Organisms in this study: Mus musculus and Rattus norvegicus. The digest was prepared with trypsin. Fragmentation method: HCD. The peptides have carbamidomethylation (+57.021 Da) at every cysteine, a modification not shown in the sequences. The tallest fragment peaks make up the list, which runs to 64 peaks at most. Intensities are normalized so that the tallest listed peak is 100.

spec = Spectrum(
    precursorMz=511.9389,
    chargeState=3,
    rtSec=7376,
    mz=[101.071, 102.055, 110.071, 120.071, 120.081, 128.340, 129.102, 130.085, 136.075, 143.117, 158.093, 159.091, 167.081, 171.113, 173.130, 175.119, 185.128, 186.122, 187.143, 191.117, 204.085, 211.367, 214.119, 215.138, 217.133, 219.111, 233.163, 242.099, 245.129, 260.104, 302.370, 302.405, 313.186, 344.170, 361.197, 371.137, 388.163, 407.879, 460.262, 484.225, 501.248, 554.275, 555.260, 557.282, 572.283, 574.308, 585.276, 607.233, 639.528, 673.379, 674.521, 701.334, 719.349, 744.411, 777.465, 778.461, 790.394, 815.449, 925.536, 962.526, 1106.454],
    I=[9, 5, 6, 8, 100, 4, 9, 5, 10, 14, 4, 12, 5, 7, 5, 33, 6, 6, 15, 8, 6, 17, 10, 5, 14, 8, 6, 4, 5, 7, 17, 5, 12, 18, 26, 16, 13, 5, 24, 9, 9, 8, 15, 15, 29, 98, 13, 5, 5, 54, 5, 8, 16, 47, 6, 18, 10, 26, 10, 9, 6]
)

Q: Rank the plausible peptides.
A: {"QMQLAFAAVNVWR": "very strong, 99%"}

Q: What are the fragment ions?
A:
101.071: a_1
120.081: imm. F
143.117: int AV-CO
158.093: y_1-NH3
159.091: imm. W
171.113: int AV
175.119: y_1
185.128: int LA
186.122: int VN-CO
191.117: int AF-CO
214.119: int VN
219.111: int AF
242.099: b_2-H2O
260.104: b_2
313.186: int QLA
344.170: y_2-NH3
361.197: y_2
371.137: b_3-NH3
388.163: b_3
460.262: y_3
484.225: b_4-NH3
501.248: b_4
554.275: b_5-H2O
555.260: b_5-NH3
557.282: y_4-NH3
572.283: b_5
574.308: y_4
673.379: y_5
701.334: b_6-H2O
719.349: b_6
744.411: y_6
790.394: b_7
815.449: y_7
962.526: y_8